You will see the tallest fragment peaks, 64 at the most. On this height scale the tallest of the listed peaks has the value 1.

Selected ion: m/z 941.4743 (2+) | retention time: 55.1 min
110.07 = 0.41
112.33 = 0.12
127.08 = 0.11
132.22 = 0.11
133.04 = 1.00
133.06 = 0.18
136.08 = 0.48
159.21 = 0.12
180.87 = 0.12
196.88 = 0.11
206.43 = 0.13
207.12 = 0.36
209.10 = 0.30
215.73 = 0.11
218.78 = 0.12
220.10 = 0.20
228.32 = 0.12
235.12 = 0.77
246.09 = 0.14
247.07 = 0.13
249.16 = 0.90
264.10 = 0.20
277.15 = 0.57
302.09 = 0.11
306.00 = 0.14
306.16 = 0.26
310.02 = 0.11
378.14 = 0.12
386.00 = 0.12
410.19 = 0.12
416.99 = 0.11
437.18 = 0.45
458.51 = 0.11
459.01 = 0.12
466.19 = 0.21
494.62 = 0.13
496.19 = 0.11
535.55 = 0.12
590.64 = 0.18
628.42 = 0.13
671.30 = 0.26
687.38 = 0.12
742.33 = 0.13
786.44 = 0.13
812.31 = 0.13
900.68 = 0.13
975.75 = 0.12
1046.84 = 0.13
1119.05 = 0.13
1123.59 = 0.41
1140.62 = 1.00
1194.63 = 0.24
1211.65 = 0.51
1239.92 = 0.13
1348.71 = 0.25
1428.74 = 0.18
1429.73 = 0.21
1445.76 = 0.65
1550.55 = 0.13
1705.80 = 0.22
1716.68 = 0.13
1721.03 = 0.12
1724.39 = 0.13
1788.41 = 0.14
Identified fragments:
* 133.06 = y1 +N
* 264.10 = y2 +M
* 378.14 = y3 +N
* 1140.62 = y10
* 1211.65 = y11 +A
* 1348.71 = y12 +H
* 1445.76 = y13 +P
* 277.15 = b2 +YI
* 437.18 = b3 +C(cam)
* 671.30 = b5 +PH
* 742.33 = b6 +A
* 246.09 = y2-H2O
* 247.07 = y2-NH3
* 1123.59 = y10-NH3
* 1194.63 = y11-NH3
* 1428.74 = y13-NH3
* 249.16 = a2
* 207.12 = int PH-CO
* 209.10 = int HA
* 235.12 = int PH
* 306.16 = int PHA
* 466.19 = int C(cam)PHA
* 110.07 = imm H
* 133.04 = imm C(cam)
* 136.08 = imm Y
* 1429.73 = y13-NH3 iso1
Shortlist:
* YIC(cam)PHAPVRPVTLNMN (99%)
Modifications: carbamidomethylation on C3; Chemical formula: C83H132N24O22S2; Precursor mass error: -2.6 ppm; Cleavages seen: 8 of 15; Observed mass: 1880.934 Da; Order taken from the database: Y1-I2, P7-L13

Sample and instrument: Organism: Homo sapiens. Experimental condition: clinical group: histologically normal; time: adult; material: liver; extract: basic reversed-phase peptide fractionation; method: basic reversed-phase fractionation, LTQ Orbitrap Elite; fraction: 16. The data were collected using HCD fragmentation.